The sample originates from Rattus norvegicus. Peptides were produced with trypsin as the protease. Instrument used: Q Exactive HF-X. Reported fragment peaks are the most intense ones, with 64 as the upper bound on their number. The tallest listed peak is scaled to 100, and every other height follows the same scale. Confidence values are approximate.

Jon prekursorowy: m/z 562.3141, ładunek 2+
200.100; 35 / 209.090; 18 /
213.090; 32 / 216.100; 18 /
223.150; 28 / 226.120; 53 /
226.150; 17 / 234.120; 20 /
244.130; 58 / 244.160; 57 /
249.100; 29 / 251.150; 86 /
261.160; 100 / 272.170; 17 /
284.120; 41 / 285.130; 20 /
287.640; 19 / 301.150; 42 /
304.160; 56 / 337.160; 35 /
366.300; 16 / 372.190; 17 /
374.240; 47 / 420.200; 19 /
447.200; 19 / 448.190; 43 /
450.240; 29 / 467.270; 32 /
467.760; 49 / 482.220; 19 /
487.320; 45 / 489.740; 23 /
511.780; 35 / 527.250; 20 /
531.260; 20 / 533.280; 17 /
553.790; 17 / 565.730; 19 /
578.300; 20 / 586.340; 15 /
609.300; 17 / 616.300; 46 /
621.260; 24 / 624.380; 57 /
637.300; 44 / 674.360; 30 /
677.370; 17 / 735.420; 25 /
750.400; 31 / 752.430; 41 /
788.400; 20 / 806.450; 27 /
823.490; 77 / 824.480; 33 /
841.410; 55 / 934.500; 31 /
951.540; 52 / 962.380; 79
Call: TAQAQHLLNK
Chance of being right: 99%
Mass error: -0.8 ppm | Share of listed intensity explained: 41% | Backbone bonds with an ion: 7 of 9 | Source protein: Glutathione S-transferase kappa 1 (Gstk1, P24473) | Residues: 149-158 | Taxon: Rattus norvegicus | Neutral mass: 1122.614 Da | Residues the ladder does not order: T1-A2, N9-K10
Assigned peaks: {"261.160": "y2", "823.490": "y7", "244.130": "y2-NH3", "624.380": "y5", "951.540": "y8", "467.760": "y8-NH3^2", "374.240": "y3", "487.320": "y4", "637.300": "b6", "301.150": "b3", "752.430": "y6", "284.120": "b3-NH3", "337.160": "int. AQH", "750.400": "b7", "934.500": "y8-NH3", "806.450": "y7-NH3", "735.420": "y6-NH3", "372.190": "b4"}